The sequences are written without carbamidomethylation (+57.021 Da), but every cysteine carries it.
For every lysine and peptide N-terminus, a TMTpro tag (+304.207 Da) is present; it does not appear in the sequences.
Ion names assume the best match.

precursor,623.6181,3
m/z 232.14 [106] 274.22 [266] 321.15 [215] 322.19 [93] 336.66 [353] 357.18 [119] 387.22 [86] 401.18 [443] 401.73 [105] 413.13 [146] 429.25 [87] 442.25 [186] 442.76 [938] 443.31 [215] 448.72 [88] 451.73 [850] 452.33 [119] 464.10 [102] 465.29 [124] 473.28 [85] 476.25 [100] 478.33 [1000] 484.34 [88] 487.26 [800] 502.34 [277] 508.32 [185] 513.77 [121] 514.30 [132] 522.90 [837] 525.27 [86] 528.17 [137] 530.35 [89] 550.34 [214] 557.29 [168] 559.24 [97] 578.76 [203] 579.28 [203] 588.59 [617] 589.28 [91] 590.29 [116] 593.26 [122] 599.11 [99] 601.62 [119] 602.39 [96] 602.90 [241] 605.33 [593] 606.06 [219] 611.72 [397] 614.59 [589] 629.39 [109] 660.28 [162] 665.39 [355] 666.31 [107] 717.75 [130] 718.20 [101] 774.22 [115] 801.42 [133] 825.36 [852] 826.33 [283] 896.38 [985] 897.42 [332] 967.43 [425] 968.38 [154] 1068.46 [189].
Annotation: 322.19 -> y2, 550.34 -> y4, 665.39 -> y5, 825.36 -> y6, 413.13 -> y6++, 896.38 -> y7, 448.72 -> y7++, 967.43 -> y8, 484.34 -> y8++, 1068.46 -> y9, 442.25 -> b1, 557.29 -> b2, 336.66 -> b3++, 801.42 -> b4, 401.18 -> b4++, 451.73 -> b5++, 487.26 -> b6++, 522.90 -> b7++, 602.90 -> b8++, 660.28 -> b9++, 717.75 -> b10++, 478.33 -> b6-H2O++, 513.77 -> b7-H2O++, 666.31 -> y5 isotope, 826.33 -> y6 isotope, 897.42 -> y7 isotope, 968.38 -> y8 isotope
Peptide call: HDDETAACDDLFR (0.99)
Modified residues: only the fixed ones | Elemental formula: C71[13C]7H118N20[15N]2O29S | Theoretical neutral mass: 1867.8331 Da | Cleavages seen: 11 of 12 | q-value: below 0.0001 | Stretches of unproven order: F12-R13

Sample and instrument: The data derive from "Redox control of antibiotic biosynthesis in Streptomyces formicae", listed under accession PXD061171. Origin (species): Streptomyces formicae. Recorded for this sample: material: whole-cell biomass; medium: SFM agar; time: 5 days growth. Enzyme used for proteolysis: trypsin. Acquired on Orbitrap Eclipse with CID. Low-resolution MS/MS; allow 0.5 m/z on fragment masses.